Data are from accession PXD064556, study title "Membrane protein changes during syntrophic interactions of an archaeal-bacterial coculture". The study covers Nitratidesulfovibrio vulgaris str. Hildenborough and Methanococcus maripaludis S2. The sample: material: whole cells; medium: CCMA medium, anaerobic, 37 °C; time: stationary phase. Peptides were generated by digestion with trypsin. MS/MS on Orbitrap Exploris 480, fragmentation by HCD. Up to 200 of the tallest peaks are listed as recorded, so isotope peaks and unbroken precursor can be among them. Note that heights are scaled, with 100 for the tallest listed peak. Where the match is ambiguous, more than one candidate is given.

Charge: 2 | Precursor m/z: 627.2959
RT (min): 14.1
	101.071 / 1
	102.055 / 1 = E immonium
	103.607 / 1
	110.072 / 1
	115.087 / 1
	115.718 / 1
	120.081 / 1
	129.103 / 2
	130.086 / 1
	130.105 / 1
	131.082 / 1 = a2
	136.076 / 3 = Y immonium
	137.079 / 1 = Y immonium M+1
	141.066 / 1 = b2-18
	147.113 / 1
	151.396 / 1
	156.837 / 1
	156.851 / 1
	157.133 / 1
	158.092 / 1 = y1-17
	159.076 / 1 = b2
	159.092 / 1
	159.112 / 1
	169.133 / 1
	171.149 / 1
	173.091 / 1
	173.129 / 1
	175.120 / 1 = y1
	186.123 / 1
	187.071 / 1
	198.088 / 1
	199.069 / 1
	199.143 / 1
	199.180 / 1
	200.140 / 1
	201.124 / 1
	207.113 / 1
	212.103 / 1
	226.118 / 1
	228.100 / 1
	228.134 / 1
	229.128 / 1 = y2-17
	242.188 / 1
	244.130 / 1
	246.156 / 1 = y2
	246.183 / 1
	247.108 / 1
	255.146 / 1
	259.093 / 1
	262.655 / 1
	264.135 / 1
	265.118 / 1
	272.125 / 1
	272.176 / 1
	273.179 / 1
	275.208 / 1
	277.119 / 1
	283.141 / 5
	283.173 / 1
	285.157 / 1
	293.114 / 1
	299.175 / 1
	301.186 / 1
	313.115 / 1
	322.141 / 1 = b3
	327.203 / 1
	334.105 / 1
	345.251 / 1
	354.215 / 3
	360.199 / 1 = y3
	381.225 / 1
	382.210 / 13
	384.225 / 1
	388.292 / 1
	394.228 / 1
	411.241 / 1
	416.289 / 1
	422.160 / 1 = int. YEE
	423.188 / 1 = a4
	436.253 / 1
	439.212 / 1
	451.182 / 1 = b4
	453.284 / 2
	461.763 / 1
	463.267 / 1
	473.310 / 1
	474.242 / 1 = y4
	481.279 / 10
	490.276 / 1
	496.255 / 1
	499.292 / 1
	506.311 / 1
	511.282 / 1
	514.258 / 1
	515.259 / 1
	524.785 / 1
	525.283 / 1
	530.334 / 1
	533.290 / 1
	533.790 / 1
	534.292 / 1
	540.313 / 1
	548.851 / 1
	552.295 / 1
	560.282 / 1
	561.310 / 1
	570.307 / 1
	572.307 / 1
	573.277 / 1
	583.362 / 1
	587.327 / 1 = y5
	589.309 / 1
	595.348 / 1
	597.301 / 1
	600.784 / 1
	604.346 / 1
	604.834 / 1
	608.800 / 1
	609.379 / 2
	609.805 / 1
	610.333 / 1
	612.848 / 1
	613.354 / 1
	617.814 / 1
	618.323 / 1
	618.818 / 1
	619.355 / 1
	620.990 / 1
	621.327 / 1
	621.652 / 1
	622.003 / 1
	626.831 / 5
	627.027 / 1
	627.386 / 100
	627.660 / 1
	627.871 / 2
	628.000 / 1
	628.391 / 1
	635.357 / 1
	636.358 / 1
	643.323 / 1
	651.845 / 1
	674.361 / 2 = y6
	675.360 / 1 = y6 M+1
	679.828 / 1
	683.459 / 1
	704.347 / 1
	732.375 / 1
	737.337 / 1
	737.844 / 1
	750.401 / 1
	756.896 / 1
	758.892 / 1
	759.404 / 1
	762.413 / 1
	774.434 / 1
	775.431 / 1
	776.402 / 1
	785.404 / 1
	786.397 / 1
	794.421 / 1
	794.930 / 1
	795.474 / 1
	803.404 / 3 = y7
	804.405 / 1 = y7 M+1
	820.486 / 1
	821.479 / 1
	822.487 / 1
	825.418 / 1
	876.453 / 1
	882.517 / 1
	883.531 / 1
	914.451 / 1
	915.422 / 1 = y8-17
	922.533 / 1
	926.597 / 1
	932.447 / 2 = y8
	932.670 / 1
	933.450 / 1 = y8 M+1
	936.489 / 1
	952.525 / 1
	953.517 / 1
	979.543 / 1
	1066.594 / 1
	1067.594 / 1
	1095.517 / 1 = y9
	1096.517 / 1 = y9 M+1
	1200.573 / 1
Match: SAYEESLNNAR
How sure: moderate
Alternative assignments: SAYEESINNAR - very low